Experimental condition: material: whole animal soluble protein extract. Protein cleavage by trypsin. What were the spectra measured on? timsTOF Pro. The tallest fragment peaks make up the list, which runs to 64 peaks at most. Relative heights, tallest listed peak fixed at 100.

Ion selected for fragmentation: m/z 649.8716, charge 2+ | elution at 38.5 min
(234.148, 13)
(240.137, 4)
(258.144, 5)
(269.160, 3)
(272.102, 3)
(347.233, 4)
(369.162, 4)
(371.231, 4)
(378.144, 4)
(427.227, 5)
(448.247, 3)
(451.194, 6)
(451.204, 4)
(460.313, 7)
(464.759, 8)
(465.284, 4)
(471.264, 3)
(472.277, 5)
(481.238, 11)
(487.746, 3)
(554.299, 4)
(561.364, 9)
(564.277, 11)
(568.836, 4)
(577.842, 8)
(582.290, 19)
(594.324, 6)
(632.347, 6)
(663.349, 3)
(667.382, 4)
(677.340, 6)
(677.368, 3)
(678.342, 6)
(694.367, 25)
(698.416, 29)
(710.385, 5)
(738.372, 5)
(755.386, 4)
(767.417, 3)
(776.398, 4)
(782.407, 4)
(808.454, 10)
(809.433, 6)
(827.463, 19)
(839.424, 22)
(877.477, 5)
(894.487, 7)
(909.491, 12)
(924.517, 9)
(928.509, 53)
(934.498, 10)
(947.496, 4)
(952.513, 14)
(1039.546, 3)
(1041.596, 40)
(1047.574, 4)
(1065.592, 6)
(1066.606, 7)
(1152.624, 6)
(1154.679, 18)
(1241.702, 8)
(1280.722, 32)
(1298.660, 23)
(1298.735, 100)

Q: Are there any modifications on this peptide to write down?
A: None.

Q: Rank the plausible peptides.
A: GSLLTEHTLISK
Match confidence: 99%
Other contenders: n/a

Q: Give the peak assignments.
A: y2 234.148 | b3-H2O 240.137 | b3 258.144 | y3 347.233 | b4 371.231 | y4 460.313 | y8++ 464.759 | int HTLI 465.284 | b5 472.277 | int LTEH 481.238 | y5 561.364 | y10-H2O++ 568.836 | y10++ 577.842 | y6 698.416 | a7 710.385 | b7 738.372 | y7 827.463 | b8 839.424 | a9 924.517 | y8 928.509 | b9-H2O 934.498 | b9 952.513 | y9 1041.596 | b10-H2O 1047.574 | b10 1065.592 | b11 1152.624 | y10 1154.679 | y11 1241.702 | parent 1298.735